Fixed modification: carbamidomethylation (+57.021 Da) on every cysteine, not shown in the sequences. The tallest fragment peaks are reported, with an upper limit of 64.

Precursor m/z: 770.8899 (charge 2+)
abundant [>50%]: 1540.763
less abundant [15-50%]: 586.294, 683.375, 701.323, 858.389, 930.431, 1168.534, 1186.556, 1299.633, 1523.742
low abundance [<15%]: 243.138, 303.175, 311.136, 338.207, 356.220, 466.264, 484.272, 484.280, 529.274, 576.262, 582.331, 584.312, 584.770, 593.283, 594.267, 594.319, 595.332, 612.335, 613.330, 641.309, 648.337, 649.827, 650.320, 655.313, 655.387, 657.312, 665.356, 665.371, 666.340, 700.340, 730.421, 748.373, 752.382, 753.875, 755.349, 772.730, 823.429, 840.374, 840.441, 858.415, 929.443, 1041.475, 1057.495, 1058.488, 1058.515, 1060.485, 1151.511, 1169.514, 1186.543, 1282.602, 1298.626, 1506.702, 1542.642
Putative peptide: ELIQQASANGPEQR
Posterior probability: 0.99
Other contenders: none close
Modified residues: none; Chemical formula: C63H105N21O24; Precursor mass error: +0.7 ppm; Explained intensity: 34%; Bond coverage: 9 of 13; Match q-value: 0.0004
Fragment ions: {"b2": 243.138, "y2": 303.175, "b3-H2O": 338.207, "b3": 356.220, "b4-H2O": 466.264, "b4": 484.280, "y4": 529.274, "y11-NH3^2+": 584.770, "y5": 586.294, "y11^2+": 593.283, "b5-H2O": 594.319, "b5": 612.335, "y12-NH3^2+": 641.309, "y12^2+": 649.827, "b6-H2O": 665.356, "b6-NH3": 666.340, "b6": 683.375, "y6": 700.340, "b7-H2O": 752.382, "b8-H2O": 823.429, "y8": 858.415, "y9": 929.443, "y10": 1057.495, "y11-NH3": 1168.534, "y12": 1298.626}

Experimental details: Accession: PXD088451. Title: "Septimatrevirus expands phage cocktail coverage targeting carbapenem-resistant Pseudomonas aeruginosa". Protein digestion was performed with trypsin. Acquisition was done on timsTOF HT.